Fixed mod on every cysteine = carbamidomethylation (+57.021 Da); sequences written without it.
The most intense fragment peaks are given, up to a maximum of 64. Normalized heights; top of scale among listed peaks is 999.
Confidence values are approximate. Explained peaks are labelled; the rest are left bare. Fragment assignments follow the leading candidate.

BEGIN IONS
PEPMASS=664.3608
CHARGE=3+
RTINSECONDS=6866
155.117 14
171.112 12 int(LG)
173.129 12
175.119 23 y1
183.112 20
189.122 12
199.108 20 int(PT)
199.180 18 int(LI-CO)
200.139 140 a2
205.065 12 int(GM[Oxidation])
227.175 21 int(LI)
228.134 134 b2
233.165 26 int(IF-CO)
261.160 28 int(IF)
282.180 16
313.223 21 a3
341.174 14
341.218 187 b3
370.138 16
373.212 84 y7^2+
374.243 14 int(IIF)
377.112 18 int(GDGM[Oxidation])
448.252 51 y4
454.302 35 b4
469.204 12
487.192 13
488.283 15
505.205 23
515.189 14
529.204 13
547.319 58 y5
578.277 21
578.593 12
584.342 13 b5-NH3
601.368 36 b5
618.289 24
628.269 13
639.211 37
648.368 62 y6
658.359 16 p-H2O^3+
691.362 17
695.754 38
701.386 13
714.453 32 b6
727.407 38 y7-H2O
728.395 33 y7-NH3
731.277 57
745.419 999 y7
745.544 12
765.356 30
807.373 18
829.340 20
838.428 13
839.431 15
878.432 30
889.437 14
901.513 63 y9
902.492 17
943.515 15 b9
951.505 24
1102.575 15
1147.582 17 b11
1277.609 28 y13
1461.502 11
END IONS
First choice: NLIIFLGDGM[Oxidation]GVPTVTATR - 99%
PTMs: oxidation on M10 | Theoretical neutral mass: 1990.0557 Da | Error: +2.4 ppm | Share of listed intensity explained: 78% | Order taken from the database: N1-L2, G7-G9, T16-T18

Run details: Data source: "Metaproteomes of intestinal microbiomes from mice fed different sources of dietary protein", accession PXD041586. Study of how the source of dietary protein changes gut microbiota composition and function in mice, using metaproteomics of fecal samples. Conventional and germ-free C57BL/6J mice were fed a series of defined diets (soy, casein, brown rice, yeast, pea, egg white protein at 20% or 40%) for one week each, with feces collected at the end of each week. Fecal pellets bead-beaten in SDT buffer, FASP with trypsin digestion; 600 ng peptides on 75 cm C18 EASY-Spray column, 140-min gradient, Q Exactive HF data-dependent acquisition; spectral counting. Recorded for this sample: strain: C57BL/6J; material: feces; treatment: 20% casein protein diet. Proteolysis was carried out with trypsin. Mass spectrometer: Q Exactive HF. Fragmentation method: HCD.